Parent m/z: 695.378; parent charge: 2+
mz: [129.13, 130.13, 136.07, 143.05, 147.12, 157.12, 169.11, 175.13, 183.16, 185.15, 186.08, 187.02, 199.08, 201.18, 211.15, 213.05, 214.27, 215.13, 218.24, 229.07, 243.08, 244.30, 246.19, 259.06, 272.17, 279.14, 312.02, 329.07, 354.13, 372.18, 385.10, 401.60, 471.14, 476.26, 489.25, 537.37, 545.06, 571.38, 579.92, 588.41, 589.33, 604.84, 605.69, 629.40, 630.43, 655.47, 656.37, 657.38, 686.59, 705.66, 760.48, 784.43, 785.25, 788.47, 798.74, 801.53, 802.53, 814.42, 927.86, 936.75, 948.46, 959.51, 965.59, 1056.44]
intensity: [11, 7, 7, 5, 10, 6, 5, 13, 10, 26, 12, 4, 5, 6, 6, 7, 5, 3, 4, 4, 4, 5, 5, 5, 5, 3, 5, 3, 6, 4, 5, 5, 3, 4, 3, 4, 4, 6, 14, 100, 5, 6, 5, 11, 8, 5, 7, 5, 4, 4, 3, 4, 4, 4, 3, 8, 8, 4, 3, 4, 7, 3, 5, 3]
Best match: VDPIYEQITRR (very strong)
Formula: C61H100N18O19
Matched intensity: 28%
Backbone bonds with an ion: 2 of 10
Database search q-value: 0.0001
Protein match: Catalase-peroxidase 1 (katG1, A0R609)
Protein positions: 393-403
Identified fragments: 136.07 [imm(Y)], 175.13 [y1], 588.41 [b5 or y9^2], 655.47 [y5-H2O], 784.43 [y6-H2O], 965.59 [y7]

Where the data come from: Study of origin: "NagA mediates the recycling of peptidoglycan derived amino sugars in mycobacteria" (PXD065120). The sample originates from Mycolicibacterium smegmatis. Recorded for this sample: material: whole cells; medium: Middlebrook 7H9; time: mid-exponential phase (OD600 0.8); genotype: wild type. Cleavage enzyme: trypsin. Instrument used: Orbitrap Fusion. Low-resolution MS/MS; allow 0.5 m/z on fragment masses.